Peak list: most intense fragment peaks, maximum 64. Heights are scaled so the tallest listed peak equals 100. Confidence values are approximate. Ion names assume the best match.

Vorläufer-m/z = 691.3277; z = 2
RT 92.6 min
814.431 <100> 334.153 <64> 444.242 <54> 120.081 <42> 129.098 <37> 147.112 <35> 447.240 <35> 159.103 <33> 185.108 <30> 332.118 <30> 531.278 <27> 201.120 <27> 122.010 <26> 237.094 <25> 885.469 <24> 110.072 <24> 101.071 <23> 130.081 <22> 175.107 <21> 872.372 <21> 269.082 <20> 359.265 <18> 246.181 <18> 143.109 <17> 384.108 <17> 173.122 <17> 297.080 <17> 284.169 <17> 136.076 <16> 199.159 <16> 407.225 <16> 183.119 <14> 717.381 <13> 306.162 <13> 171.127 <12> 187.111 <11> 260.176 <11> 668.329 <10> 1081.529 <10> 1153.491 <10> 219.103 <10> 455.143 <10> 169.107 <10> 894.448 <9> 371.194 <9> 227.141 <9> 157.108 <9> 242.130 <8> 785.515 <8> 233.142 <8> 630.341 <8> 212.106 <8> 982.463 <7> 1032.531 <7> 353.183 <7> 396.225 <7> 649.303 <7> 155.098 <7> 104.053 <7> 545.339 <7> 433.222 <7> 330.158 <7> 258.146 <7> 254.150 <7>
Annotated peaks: 147.112 y1 +K | 444.242 y4 +PAE | 531.278 y5 +S | 630.341 y6 +V | 717.381 y7 +S | 814.431 y8 +P | 885.469 y9 +A | 1032.531 y10 +F | 201.120 b2 +LS | 258.146 y2-H2O | 371.194 int. PSVS | 455.143 int. SC[Methylthio]FA | 120.081 imm. F
Assignment: LSC[Methylthio]FAPSVSPAEK
Reliability: 99%
Precursor mass error: -0.7 ppm
Protein: Fascin (FSCN1, D5LPR1)
Residues: 117-129
Protein's organism: Gallus gallus
Residues the ladder does not order: L1-S2, P10-E12

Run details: The sample was sourced from Gallus gallus. Recorded for this sample: strain: specific-pathogen-free White Leghorn; material: spleen; time: 4 days post-infection. Protease for the digest: trypsin. Acquired on Q Exactive.